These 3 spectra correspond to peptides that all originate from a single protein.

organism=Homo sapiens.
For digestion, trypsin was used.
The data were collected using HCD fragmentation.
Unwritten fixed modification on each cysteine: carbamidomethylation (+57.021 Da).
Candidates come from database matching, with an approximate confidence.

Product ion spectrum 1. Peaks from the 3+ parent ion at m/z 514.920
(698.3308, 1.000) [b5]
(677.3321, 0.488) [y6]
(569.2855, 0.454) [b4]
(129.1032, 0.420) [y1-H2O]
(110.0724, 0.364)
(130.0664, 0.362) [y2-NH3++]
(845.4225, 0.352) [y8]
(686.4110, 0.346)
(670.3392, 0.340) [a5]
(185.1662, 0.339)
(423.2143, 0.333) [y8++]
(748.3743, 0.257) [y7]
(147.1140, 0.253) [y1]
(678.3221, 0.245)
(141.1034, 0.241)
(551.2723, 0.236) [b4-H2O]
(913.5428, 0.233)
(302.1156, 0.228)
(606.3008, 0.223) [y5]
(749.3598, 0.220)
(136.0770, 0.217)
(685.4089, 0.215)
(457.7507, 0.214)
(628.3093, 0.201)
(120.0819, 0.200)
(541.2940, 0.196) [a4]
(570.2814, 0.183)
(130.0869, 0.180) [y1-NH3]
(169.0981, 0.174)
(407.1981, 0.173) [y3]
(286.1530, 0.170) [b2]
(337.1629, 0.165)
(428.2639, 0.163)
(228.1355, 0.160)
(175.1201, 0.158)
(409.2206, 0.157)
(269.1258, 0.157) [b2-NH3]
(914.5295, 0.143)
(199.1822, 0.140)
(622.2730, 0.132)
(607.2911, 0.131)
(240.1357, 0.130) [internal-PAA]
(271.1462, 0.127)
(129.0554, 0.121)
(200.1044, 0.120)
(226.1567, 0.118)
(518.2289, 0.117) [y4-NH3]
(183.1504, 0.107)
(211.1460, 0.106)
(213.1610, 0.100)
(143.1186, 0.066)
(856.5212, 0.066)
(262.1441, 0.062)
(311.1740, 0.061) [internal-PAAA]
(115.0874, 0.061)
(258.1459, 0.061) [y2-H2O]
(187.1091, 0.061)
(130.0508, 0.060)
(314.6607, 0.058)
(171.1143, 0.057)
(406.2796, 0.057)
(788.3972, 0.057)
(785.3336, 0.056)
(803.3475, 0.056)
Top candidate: ERPWEPAAAQMEK
Estimated probability: 99%
Alternatives: none

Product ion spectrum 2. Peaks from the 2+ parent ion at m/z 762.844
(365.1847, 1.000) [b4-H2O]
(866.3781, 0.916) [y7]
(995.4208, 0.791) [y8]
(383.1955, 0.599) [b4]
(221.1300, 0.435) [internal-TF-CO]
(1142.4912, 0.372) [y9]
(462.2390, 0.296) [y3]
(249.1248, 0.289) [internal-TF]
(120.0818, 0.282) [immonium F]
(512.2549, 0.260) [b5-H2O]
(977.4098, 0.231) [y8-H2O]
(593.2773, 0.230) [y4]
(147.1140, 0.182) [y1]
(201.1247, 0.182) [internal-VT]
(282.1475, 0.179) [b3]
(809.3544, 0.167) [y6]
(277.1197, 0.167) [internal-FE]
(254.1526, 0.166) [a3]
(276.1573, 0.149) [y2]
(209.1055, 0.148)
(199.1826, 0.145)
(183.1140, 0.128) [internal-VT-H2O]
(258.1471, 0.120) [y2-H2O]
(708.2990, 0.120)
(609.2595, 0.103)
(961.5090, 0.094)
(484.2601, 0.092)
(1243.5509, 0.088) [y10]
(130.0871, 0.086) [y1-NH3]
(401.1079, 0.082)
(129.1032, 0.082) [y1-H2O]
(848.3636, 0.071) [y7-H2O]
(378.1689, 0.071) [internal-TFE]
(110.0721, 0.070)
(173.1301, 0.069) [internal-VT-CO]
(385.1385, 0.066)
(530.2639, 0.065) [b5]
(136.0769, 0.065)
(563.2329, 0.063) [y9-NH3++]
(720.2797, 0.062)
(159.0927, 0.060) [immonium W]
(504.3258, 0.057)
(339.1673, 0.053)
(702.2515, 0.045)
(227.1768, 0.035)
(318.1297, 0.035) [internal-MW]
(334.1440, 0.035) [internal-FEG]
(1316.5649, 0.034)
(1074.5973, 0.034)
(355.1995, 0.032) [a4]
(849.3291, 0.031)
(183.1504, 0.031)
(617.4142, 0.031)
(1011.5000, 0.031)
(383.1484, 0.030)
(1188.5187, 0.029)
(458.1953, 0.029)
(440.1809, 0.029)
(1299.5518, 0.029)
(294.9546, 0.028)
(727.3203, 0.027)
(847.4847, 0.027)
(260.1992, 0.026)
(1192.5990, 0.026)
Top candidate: [Gln->pyro-Glu]-QAVTFEGTDMWEK
Estimated probability: 99%
Alternatives: none

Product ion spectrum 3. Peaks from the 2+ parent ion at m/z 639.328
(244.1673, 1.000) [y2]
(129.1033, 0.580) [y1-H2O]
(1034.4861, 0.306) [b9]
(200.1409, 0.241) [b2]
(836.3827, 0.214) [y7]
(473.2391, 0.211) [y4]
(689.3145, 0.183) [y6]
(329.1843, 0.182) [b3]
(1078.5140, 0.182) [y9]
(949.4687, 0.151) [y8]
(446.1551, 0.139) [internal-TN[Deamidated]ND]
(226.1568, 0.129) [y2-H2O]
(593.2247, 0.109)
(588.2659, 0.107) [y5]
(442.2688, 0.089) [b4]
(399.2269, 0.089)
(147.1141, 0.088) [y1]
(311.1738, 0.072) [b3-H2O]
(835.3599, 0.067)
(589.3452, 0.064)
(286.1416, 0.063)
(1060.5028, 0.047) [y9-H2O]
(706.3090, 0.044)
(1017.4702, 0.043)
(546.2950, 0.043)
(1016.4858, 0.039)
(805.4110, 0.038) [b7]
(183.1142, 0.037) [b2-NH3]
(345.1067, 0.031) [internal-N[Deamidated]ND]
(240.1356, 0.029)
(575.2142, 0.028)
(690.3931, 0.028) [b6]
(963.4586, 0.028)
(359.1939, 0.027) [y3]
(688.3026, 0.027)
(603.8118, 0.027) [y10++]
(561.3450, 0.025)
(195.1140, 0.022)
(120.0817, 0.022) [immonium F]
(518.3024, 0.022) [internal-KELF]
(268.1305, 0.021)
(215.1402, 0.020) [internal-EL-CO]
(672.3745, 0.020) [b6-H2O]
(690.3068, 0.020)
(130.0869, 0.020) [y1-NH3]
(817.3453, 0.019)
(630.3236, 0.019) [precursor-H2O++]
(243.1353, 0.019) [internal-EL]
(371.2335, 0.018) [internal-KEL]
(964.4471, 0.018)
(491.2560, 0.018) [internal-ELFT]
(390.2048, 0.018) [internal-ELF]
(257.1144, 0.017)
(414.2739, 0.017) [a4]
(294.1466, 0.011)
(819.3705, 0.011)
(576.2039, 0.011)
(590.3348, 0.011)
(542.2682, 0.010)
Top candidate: AKELFTN[Deamidated]NDPK
Estimated probability: 99%
Alternatives: none

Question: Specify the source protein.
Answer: Breast cancer anti-estrogen resistance protein 3 (BCAR3, O75815).

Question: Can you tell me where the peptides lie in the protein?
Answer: ERPWEPAAAQMEK (484-496), AKELFTNNDPK (540-550), QAVTFEGTDMWEK (720-732).

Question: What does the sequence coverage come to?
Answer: The peptides include 37 of the 825 residues of the protein (4%).